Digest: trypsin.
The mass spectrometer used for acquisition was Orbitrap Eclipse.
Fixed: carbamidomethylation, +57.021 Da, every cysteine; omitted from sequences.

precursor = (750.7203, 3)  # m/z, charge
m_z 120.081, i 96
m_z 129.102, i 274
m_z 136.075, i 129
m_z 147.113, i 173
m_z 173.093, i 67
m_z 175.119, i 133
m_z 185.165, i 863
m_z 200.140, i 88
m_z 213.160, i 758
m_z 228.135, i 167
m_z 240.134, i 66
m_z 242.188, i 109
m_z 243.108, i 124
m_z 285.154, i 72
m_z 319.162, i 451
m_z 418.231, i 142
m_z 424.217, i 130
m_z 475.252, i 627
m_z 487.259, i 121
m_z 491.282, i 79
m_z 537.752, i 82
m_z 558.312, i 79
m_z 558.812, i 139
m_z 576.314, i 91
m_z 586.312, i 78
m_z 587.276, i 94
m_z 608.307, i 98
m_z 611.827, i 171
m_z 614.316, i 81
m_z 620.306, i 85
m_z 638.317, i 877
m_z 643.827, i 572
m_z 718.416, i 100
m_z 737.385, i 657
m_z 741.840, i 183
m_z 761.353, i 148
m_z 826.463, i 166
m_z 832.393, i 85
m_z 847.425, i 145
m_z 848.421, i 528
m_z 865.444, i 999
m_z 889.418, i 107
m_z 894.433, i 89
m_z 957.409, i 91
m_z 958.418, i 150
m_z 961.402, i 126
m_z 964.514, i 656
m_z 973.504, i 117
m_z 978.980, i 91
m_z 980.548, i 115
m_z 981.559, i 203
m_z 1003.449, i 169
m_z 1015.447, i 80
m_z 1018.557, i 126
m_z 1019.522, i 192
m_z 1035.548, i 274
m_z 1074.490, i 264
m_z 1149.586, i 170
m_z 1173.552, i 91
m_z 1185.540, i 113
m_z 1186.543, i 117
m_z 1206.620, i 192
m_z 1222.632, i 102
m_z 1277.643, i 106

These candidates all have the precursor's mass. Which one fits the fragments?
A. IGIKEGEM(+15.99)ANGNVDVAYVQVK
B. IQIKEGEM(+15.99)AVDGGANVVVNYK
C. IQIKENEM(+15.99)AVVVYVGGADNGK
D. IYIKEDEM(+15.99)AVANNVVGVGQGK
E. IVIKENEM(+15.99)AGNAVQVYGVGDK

IVIKENEM(+15.99)AGNAVQVYGVGDK, labeled E.

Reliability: 99%
Fragment matches:
147.113	y1 +K
319.162	y3 +GD
418.231	y4 +V
475.252	y5 +G
638.317	y6 +Y
737.385	y7 +V
865.444	y8 +Q
964.514	y9 +V
1035.548	y10 +A
1149.586	y11 +N
1206.620	y12 +G
1277.643	y13 +A
213.160	b2 +IV
826.463	b7
973.504	b8 +M(+15.99)
487.259	b8++
608.307	b11++ +AGN
643.827	b12++ +A
129.102	y1-H2O
620.306	y6-H2O
847.425	y8-H2O
848.421	y8-NH3
424.217	y8-H2O++
980.548	b9-CH4SO
185.165	a2
200.140	internal VQ-CO
228.135	internal VQ
242.188	internal IK
243.108	internal AGN
285.154	internal NAV
136.075	imm. Y